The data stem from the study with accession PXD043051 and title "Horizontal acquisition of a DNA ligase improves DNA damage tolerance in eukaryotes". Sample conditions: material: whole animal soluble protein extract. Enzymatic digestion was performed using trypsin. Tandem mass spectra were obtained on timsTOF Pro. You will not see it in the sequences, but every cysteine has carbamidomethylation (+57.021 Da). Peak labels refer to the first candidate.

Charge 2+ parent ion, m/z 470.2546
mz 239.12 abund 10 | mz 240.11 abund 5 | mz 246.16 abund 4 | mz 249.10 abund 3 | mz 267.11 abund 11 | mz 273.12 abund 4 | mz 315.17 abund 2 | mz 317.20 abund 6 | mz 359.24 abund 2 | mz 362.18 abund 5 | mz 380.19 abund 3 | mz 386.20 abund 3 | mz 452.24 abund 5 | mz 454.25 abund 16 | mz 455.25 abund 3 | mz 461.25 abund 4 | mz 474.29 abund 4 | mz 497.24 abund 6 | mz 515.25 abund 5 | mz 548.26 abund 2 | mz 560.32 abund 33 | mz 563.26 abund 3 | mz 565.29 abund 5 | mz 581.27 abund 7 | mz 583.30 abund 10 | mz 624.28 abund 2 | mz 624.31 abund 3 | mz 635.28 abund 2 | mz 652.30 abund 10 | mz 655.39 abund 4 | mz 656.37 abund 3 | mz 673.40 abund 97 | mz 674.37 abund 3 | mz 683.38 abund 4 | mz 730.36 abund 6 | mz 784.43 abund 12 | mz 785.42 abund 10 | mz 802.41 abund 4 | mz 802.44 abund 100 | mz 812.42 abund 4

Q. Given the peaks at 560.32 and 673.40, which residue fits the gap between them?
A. For a gap of 113.08, the match is leucine or isoleucine (L/I), with residue mass 113.08.

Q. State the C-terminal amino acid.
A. R (arginine).

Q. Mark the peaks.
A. 359.24 y3 +AIR, 560.32 y5 +SN, 673.40 y6 +L, 802.44 y7 +E, 267.11 b2 +HE, 380.19 b3 +L, 581.27 b5 +SN, 652.30 b6 +A, 655.39 y6-H2O, 656.37 y6-NH3, 784.43 y7-H2O, 785.42 y7-NH3, 249.10 b2-H2O, 362.18 b3-H2O, 563.26 b5-H2O, 635.28 b6-NH3, 239.12 a2, 624.31 a6, 461.25 prec-H2O++, 273.12 SNA internal, 315.17 LSN internal, 386.20 LSNA internal

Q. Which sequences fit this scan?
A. {"HELSNAIR": "99%"}

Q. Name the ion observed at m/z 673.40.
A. That's y6 at m/z 673.40, in other words the last 6 residues (LSNAIR), charge 1+.